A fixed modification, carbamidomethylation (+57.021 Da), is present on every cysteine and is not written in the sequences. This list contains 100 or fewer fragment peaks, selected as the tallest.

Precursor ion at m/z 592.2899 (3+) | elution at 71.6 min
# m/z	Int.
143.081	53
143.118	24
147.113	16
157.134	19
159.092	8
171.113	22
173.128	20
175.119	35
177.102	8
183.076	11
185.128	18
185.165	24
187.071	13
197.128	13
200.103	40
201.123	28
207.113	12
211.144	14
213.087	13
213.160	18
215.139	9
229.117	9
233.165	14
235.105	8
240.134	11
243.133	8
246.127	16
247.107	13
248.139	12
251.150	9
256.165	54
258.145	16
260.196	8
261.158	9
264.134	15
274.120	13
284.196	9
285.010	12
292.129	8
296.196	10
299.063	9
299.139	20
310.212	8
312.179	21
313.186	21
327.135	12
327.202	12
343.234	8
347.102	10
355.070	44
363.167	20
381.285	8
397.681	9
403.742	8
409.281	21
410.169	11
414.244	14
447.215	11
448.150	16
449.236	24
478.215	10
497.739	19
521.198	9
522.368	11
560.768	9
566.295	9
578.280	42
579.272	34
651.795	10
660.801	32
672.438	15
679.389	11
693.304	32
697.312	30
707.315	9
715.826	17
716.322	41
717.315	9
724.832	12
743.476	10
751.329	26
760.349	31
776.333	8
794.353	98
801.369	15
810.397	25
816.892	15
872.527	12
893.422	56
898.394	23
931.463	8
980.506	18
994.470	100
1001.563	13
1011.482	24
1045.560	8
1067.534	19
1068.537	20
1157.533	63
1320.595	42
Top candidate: (carb)-VLAQYYTVTDEHHR (prob. 0.99)
Monoisotopic mass: 1773.8434 Da
Error: +2.5 ppm
Share of listed intensity explained: 55%
Backbone bonds with an ion: 13 of 13
Protein match: Cell growth-regulating nucleolar protein (LYAR, Q9NX58)
Protein's organism: Homo sapiens
Observed mass: 1773.848 Da
Residues the ladder does not order: none
Annotated peaks: 143.081 = b1, 157.134 = internal LA-28, 173.128 = internal TV-28, 175.119 = y1, 185.128 = internal LA, 200.103 = internal AQ, 201.123 = internal TV, 256.165 = b2, 264.134 = internal QY-28, 292.129 = internal QY, 299.139 = internal YY-28, 312.179 = y2, 313.186 = internal LAQ, 327.135 = internal YY, 327.202 = b3, 363.167 = internal AQY, 397.681 = y6^2+, 447.215 = y7^2+, 449.236 = y3, 497.739 = y8^2+, 578.280 = y4, 579.272 = y9^2+, 651.795 = y10-18^2+, 660.801 = y10^2+, 693.304 = y5, 715.826 = y11-18^2+, 716.322 = y11-17^2+, 724.832 = y11^2+, 760.349 = y12^2+, 794.353 = y6, 816.892 = y13^2+, 893.422 = y7, 994.470 = y8, 1157.533 = y9, 1320.595 = y10

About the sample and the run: The biological source of the sample is Homo sapiens. The sample: strain: NB4; material: cells; medium: RPMI-1640; method: label-free nanoLC-MS/MS, Q Exactive, Top10 HCD. The protease used was trypsin. Fragmentation used: HCD.